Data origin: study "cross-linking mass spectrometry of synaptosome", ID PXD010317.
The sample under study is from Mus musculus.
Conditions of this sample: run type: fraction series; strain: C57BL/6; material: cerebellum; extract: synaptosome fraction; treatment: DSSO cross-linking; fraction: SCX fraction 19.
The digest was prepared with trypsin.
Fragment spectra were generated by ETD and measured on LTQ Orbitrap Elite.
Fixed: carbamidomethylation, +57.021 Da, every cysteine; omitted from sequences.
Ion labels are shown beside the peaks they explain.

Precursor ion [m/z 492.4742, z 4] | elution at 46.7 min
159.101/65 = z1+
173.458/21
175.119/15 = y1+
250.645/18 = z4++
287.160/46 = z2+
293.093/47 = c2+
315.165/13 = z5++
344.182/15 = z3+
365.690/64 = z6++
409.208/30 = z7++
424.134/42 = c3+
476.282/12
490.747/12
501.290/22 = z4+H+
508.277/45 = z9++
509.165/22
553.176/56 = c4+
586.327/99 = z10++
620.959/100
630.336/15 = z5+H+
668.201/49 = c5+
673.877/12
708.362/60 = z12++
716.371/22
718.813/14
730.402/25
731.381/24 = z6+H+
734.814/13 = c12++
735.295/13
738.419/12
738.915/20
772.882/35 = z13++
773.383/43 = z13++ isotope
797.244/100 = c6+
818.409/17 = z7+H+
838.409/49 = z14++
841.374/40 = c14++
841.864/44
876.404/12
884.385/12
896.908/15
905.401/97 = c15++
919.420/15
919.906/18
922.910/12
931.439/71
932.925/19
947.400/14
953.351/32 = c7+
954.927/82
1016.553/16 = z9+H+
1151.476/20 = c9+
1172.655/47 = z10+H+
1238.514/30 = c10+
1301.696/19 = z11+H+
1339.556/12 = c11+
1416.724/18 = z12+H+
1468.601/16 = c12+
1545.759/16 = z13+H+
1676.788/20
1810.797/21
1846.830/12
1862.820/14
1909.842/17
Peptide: CDMEDERVVSTERGQR
Est. probability: 0.99
Modifications: only the fixed ones; Chemical formula: C75H127N27O31S2; Calculated monoisotopic mass: 1965.8633 Da; Precursor mass error: +2.2 ppm; Explained intensity: 66%; Bond coverage: 13 of 15; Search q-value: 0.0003; Source protein: Ras-related protein Rab-3C (Rab3c, P62823); Protein positions: 145-160; Species: Mus musculus; Precursor neutral mass: 1965.868 Da